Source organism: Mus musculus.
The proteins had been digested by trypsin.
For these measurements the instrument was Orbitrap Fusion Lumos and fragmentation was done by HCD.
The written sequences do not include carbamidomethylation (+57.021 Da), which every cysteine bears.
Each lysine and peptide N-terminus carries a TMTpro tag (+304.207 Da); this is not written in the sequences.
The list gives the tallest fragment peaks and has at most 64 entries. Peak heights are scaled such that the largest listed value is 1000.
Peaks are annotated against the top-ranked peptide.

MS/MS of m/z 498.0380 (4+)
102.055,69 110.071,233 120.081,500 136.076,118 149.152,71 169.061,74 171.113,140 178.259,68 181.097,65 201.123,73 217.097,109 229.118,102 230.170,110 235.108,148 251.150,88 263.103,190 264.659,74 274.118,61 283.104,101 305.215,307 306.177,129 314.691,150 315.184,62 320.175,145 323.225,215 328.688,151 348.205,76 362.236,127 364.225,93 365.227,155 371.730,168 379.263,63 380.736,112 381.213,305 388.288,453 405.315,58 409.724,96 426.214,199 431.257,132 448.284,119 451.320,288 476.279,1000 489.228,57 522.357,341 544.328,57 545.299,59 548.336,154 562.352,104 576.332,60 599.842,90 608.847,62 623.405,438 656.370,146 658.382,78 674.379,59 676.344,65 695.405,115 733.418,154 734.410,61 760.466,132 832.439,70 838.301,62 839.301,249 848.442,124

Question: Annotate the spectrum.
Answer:
| m/z | ion |
|---|---|
| 476.28 | b2 |
| 623.41 | y3 |
| 522.36 | y2 |
| 305.22 | tag ion |
| 451.32 | y1 |
| 110.07 | imm. H |
| 371.73 | y4-H2O 2+ |
| 656.37 | b4-H2O |
| 760.47 | y4 |
| 362.24 | b1 |
| 448.28 | a2 |
| 380.74 | y4 2+ |
| 599.84 | y8-H2O 2+ |
| 658.38 | y9 2+ |
| 102.06 | imm. E |
| 608.85 | y8 2+ |
| 674.38 | b4 |
| 544.33 | y7 2+ |

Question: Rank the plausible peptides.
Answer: GNPTVEVDLHTAK, 0.99

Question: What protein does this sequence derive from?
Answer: Beta-enolase (Eno3, P21550), residues 16 to 28.